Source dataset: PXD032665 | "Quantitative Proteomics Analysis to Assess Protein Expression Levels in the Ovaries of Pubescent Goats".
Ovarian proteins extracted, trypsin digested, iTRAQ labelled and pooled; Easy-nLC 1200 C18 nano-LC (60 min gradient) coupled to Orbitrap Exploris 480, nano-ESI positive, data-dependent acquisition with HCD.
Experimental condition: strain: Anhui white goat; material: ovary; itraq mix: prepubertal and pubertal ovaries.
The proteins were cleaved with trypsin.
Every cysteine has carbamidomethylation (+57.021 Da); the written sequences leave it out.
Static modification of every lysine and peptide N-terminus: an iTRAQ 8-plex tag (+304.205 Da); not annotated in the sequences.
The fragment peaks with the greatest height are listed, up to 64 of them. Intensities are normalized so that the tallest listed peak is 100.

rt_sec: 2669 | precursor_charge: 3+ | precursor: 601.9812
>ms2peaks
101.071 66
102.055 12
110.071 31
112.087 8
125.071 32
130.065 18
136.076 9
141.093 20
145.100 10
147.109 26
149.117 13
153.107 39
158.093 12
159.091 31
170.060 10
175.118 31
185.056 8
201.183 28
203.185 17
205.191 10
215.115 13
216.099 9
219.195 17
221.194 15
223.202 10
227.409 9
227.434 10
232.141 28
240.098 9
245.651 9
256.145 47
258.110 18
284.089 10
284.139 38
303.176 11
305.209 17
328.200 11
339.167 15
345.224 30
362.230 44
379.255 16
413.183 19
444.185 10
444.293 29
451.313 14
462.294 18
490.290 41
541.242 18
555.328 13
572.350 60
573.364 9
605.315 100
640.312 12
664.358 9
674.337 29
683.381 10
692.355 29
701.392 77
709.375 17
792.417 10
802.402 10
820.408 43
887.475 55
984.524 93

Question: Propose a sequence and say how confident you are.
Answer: GQDSQPWEQVLGR - almost certain

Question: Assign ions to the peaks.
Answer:
- 101.071: immonium Q
- 102.055: immonium E
- 112.087: immonium R-17
- 158.093: y1-17
- 159.091: immonium W
- 175.118: y1
- 215.115: y2-17
- 216.099: internal SQ
- 232.141: y2
- 240.098: internal EQ-18
- 256.145: internal PW-28
- 258.110: internal EQ
- 284.139: internal PW
- 305.209: tag ion
- 328.200: y3-17
- 345.224: y3
- 362.230: b1
- 413.183: internal PWE
- 444.185: internal WEQ
- 444.293: y4
- 462.294: a2
- 490.290: b2
- 541.242: internal QPWE
- 555.328: y5-17
- 572.350: y5
- 605.315: b3
- 640.312: internal PWEQV
- 664.358: a4
- 674.337: b4-18
- 683.381: y6-18
- 692.355: b4
- 701.392: y6
- 792.417: a5
- 802.402: b5-18
- 820.408: b5
- 887.475: y7
- 984.524: y8

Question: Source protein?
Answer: Apolipoprotein E (APOE, A0A452FLE8), residues 47 to 59; it is shared, with other genes numbering 1.